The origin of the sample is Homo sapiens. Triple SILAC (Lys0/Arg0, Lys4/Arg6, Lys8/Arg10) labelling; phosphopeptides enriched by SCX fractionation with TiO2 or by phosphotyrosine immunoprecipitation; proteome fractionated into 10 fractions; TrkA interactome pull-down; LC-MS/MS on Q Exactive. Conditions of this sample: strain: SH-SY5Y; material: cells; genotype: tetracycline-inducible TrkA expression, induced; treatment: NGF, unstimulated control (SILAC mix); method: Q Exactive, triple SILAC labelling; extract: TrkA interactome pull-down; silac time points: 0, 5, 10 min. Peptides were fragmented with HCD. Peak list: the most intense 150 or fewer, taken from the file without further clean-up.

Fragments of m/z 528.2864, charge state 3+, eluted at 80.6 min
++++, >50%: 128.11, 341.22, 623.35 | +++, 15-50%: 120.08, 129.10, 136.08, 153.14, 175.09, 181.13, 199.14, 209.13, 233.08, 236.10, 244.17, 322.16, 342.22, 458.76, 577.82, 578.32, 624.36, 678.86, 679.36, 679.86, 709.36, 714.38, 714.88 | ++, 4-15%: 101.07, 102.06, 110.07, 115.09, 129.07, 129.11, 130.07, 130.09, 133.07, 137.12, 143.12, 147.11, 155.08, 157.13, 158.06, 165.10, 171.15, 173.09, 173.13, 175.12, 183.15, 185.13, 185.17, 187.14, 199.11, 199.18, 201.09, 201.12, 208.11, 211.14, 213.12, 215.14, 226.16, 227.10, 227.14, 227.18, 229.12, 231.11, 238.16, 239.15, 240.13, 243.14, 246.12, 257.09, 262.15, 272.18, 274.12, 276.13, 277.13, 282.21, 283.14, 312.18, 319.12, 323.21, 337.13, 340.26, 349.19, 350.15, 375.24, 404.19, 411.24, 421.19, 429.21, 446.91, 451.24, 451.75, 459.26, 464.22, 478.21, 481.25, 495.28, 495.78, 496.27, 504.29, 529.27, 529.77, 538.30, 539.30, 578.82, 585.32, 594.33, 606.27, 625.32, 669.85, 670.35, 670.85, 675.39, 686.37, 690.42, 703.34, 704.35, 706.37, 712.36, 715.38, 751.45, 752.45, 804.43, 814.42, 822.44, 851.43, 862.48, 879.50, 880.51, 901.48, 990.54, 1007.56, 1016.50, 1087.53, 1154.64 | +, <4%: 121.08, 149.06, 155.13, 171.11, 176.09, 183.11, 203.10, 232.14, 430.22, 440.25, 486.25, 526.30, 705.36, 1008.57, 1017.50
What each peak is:
y(1) +K 147.11
y(2) +P 244.17
y(3) +P 341.22
y(3) 2+ 171.11
y(5) +GQ 526.30
y(6) +P 623.35
y(6) 2+ 312.18
y(7) +K 751.45
y(8) +Q 879.50
y(8) 2+ 440.25
y(9) +Q 1007.56
y(9) 2+ 504.29
y(11) 2+ +WY 678.86
y(12) 2+ +A 714.38
b(2) +[Acetyl]-LA 227.14
b(11) 2+ 670.35
y(1)-H2O 129.10
y(1)-NH3 130.09
y(2)-H2O 226.16
y(3)-H2O 323.21
y(8)-NH3 862.48
y(9)-NH3 990.54
y(9)-NH3 2+ 495.78
b(2)-H2O 209.13
a(1) 128.11
a(2) 199.14
internal PGQ 283.14
internal QKPG 411.24
internal AWY 421.19
internal WYQ 478.21
internal WYQQ 606.27
imm(Q) 101.07
imm(Y) 136.08
a(1) isotope 129.11
y(3) isotope 342.22
y(9)-NH3 2+ isotope 496.27
y(6) isotope 624.36
b(11) 2+ isotope 670.85
y(11) 2+ isotope 679.36
y(11) 2+ 2nd isotope 679.86
y(12) 2+ isotope 714.88
y(12) 2+ 2nd isotope 715.38
y(7) isotope 752.45
y(8) isotope 880.51
y(9) isotope 1008.57
Call: [Acetyl]-LAWYQQKPGQPPK
Confidence: 99%
Mods: acetylation on the N-terminus
Chemical formula: C75H111N19O19
Mass error: +4.4 ppm
Matched intensity: 48%
Backbone bonds with an ion: 10 of 12
Species: Homo sapiens